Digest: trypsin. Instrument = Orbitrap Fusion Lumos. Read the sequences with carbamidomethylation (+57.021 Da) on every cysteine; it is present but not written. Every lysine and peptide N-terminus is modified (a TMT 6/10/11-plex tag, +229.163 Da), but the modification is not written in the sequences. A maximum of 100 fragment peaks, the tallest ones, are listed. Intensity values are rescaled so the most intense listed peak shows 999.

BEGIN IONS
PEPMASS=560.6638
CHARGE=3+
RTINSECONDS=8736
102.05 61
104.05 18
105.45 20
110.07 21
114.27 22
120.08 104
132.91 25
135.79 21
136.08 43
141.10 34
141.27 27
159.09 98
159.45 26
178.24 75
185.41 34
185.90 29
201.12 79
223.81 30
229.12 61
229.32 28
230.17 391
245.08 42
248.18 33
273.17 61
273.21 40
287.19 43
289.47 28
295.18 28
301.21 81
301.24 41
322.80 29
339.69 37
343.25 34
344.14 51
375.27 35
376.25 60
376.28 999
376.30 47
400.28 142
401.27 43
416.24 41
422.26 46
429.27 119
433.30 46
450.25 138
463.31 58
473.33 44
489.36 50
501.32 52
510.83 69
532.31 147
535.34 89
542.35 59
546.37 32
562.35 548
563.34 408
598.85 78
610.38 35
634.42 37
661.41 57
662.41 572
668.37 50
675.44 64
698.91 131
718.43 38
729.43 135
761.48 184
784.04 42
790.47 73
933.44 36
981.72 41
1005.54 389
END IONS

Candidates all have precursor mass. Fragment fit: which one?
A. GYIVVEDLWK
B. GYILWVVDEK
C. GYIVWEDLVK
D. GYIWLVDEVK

It's A: GYIVVEDLWK. A count of matched b and y ions gives 10 for A, 4 for B, 5 for C and 4 for D.

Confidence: confident, 99%
Peak identities: 376.28 (y1+), 562.35 (y2+), 675.44 (y3+), 790.47 (y4+), 287.19 (b1+), 450.25 (b2+), 563.34 (b3+), 662.41 (b4+), 761.48 (b5+), 1005.54 (b7+), 273.17 (y2-NH3++), 422.26 (a2+), 535.34 (a3+), 634.42 (a4+), 201.12 (int VE-CO), 229.12 (int VE), 245.08 (int ED), 344.14 (int VED), 102.05 (immonium E), 136.08 (immonium Y), 159.09 (immonium W), 230.17 (whole tag)